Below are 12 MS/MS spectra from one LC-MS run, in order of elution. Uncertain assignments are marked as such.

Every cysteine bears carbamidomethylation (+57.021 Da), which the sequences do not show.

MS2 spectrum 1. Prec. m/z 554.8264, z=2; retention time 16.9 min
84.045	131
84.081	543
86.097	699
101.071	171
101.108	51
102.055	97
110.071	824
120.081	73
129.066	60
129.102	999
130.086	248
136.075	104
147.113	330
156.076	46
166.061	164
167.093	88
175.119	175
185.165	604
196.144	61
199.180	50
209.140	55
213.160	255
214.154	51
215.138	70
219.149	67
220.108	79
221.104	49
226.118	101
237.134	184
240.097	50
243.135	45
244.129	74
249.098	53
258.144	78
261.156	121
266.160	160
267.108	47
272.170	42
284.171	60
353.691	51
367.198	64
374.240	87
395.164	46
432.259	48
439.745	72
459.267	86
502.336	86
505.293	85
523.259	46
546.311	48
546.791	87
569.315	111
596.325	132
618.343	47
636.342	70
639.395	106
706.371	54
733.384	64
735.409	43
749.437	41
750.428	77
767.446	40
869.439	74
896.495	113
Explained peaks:
129.102 y1-H2O
110.071 H immonium
86.097 L/I immonium
185.165 a2
84.081 K-NH3 immonium
147.113 y1
213.160 b2
130.086 y1-NH3
101.071 Q immonium
266.160 int. HK
84.045 E-H2O immonium
261.156 y2
896.495 y7
639.395 y5
102.055 E immonium
374.240 y3
502.336 y4
505.293 y8++
750.428 y6-NH3
244.129 y2-NH3
439.745 y7-H2O++
215.138 int. LE-CO
101.108 K immonium
546.311 precursor-NH3++
395.164 int. EQH
523.259 int. EQHK
243.135 int. LE
735.409 b6
767.446 y6
Sequence: VLEQHKLNK (near certain)
Mods: none | Bond coverage: 8 of 8 | Species: Homo sapiens | Neutral mass: 1107.638 Da | Stretches of unproven order: none

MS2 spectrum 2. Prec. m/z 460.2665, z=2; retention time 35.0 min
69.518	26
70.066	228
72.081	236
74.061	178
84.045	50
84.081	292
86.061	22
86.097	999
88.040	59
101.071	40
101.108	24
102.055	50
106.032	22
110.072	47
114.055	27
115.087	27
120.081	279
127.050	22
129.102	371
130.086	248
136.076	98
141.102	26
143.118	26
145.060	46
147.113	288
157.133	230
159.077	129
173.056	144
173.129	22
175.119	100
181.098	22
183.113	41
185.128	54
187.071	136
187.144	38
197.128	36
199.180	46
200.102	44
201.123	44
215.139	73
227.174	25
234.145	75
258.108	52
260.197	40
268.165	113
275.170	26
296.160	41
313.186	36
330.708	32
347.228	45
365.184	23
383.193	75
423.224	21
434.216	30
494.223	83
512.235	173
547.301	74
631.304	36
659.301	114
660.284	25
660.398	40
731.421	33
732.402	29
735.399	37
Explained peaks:
86.097 L/I immonium
129.102 y1-H2O
84.081 K-NH3 immonium
147.113 y1
130.086 y1-NH3
157.133 a2
268.165 y4++
185.128 b2
84.045 E-H2O immonium
102.055 E immonium
260.197 y2
735.399 y6
101.108 K immonium
Sequence: ALAEKM(+15.99)LK (long shot)
Neutral mass: 918.518 Da

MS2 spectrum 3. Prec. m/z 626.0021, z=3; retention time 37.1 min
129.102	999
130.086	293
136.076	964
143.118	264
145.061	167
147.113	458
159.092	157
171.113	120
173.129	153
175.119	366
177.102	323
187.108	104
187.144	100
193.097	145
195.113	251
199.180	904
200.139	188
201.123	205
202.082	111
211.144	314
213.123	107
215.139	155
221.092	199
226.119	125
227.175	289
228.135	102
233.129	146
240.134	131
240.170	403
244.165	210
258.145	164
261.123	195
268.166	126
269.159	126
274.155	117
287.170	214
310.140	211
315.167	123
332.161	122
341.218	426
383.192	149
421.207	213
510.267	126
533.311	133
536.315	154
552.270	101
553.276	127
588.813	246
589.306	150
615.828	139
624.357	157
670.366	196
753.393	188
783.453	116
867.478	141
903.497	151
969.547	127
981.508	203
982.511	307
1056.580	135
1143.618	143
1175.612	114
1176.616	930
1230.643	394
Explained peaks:
129.102 y1-H2O
147.113 y1
130.086 y1-NH3
145.061 b2
1143.618 y12-NH3
1056.580 y11-NH3
187.108 y2-NH3
Sequence: SGSGTPTKSRSVSGVLNGGK (long shot) / VASIQPGGFLTNIAGTSDK (long shot)
The fragments do not clearly separate these candidates.
Neutral mass: 1874.984 Da

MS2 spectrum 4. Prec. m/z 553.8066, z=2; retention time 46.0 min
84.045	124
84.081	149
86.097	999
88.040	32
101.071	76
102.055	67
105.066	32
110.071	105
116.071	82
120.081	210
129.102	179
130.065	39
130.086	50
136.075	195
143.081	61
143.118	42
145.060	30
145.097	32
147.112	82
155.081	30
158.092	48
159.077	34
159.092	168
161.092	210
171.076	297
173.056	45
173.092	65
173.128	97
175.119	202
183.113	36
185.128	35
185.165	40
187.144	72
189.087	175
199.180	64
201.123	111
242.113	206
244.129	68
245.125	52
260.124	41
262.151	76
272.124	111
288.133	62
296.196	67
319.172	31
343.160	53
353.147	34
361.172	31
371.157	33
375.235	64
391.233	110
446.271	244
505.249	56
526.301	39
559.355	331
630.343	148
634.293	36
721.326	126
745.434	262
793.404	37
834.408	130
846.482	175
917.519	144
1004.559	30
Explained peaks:
86.097 L/I immonium
136.075 Y immonium
129.102 y1-H2O
84.081 K-NH3 immonium
630.343 y6
201.123 b2
173.128 a2
147.112 y1
296.196 b3-H2O
130.086 y1-NH3
793.404 y7
183.113 b2-H2O
371.157 int. PGDT
88.040 D immonium
Sequence: LSLYPGDTIK (very likely)
Mods: none | Bond coverage: 4 of 9 | Species: Homo sapiens | Neutral mass: 1105.599 Da | Stretches of unproven order: L1-S2, P5-I9

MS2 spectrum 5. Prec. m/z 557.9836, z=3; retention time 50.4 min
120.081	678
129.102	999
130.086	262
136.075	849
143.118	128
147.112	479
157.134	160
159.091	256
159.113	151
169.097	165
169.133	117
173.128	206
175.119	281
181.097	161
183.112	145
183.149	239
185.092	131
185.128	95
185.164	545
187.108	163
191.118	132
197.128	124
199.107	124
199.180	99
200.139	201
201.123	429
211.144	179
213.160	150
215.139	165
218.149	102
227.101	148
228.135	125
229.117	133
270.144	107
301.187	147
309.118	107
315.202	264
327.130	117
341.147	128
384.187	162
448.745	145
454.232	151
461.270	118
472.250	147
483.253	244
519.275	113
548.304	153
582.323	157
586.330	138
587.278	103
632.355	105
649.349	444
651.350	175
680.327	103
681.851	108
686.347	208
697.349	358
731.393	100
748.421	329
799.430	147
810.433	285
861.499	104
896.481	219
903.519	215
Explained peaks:
129.102 y1-H2O
147.112 y1
649.349 y7
201.123 a2
697.349 b6
748.421 y8
810.433 b7
130.086 y1-NH3
548.304 y6
229.117 b2
341.147 int. PEN
461.270 y5
861.499 y9
680.327 b6-NH3
731.393 y8-NH3
Sequence: DLKPENILVTSGGTVK as its M+1 isotope (very likely)
Mods: none | Bond coverage: 8 of 15 | Neutral mass: 1670.929 Da (M+1 peak) | Stretches of unproven order: D1-L2, K3-N6, G12-V15
Likely co-fragmented peptide: ETNLDSLPLVDTHSK, charge 3, m/z 556.95; its peaks: y4 472.250, y5 587.278, y6 686.347, y7 799.430, y8 896.481

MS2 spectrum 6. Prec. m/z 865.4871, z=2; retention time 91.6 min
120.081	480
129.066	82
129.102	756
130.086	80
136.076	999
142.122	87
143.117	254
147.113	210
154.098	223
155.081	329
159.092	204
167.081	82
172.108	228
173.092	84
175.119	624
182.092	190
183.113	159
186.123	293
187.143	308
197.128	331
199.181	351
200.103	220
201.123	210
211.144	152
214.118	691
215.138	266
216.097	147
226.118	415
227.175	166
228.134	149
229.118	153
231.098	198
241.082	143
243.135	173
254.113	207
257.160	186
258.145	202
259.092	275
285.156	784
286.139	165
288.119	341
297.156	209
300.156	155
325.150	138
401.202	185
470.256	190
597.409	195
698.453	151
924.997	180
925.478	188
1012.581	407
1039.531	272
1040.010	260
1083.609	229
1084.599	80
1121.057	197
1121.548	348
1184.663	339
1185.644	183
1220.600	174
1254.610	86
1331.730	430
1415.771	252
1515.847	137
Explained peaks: -
Sequence: not identified
Neutral mass: 1728.960 Da

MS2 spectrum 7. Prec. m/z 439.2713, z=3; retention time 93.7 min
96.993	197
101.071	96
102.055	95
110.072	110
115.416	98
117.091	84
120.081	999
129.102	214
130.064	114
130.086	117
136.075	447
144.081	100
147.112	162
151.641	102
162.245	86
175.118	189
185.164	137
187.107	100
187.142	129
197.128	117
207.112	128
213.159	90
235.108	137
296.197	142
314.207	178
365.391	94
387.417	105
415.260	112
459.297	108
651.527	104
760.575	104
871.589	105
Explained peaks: -
Sequence: no peptide assigned
Neutral mass: 1314.792 Da

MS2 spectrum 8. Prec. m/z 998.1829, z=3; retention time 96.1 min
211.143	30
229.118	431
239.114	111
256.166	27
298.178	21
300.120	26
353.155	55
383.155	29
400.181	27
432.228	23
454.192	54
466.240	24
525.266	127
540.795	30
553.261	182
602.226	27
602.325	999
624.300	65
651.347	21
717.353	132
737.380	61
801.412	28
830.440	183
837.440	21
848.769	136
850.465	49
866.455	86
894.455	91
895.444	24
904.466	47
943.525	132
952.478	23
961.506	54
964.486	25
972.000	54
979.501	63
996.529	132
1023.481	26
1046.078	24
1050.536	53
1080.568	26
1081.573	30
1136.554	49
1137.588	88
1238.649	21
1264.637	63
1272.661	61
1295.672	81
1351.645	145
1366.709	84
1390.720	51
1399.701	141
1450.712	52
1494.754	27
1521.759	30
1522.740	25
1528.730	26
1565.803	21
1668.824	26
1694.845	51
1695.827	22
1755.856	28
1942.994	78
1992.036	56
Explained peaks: -
Sequence: no reliable match
Neutral mass: 2991.527 Da

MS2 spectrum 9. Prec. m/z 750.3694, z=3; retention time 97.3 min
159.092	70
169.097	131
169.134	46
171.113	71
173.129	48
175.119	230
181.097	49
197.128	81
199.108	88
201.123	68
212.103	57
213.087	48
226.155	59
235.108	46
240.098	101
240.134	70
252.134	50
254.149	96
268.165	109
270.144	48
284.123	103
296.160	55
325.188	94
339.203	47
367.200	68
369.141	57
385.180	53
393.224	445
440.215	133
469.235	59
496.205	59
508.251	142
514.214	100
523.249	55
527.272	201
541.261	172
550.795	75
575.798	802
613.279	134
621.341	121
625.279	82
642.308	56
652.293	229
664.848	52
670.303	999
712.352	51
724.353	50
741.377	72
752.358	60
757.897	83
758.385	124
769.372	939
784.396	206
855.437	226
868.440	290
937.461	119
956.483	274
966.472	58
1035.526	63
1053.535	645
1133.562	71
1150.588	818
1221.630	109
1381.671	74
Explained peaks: -
Sequence: unassigned
Neutral mass: 2248.086 Da

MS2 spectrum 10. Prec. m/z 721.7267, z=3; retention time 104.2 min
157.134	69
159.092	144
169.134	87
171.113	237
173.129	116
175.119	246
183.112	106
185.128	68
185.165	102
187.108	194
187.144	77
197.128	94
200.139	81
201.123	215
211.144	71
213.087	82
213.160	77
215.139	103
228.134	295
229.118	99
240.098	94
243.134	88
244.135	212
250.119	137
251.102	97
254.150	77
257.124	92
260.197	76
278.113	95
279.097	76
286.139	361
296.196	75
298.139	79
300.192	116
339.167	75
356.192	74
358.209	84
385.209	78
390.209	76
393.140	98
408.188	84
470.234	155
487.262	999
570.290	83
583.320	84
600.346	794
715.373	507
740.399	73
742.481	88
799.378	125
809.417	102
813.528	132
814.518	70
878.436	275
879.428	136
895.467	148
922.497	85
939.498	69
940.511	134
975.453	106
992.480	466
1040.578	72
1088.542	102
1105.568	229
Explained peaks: -
Sequence: unknown
Neutral mass: 2162.158 Da

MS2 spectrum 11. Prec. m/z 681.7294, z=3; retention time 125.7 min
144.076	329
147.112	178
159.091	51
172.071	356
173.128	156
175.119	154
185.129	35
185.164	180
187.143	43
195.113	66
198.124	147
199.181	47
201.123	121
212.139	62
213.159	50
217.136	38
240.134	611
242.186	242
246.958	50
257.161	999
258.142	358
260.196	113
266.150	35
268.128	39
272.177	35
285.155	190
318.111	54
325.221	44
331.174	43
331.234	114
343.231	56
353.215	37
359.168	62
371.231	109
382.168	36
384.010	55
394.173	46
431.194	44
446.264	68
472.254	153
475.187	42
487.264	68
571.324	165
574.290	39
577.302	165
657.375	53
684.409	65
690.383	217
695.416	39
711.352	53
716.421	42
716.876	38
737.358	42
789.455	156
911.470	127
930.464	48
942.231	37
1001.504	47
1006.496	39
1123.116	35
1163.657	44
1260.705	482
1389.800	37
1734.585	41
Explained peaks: -
Sequence: unidentified
Neutral mass: 2042.166 Da

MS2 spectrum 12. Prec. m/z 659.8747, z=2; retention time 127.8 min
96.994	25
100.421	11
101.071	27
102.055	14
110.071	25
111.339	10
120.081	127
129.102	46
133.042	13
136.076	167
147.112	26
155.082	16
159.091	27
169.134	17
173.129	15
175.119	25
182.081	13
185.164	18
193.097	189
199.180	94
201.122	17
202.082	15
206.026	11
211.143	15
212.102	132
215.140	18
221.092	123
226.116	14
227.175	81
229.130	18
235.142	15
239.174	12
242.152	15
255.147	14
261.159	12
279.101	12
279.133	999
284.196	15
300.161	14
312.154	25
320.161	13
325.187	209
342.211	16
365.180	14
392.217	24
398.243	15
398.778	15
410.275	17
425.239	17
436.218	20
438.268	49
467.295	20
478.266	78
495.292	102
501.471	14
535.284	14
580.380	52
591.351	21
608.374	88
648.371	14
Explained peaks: -
Sequence: not identified
Neutral mass: 1317.735 Da

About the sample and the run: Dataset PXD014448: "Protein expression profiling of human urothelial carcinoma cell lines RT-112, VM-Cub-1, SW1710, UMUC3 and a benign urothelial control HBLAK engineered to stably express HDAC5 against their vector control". The sample was sourced from Homo sapiens. The sample: strain: SW1710; material: cultured cells; genotype: HDAC5 overexpression (lentiviral); health: urothelial carcinoma; medium: DMEM GlutaMAX with 10% fetal calf serum. The digesting enzyme was trypsin. MS/MS on Q Exactive, fragmentation by HCD.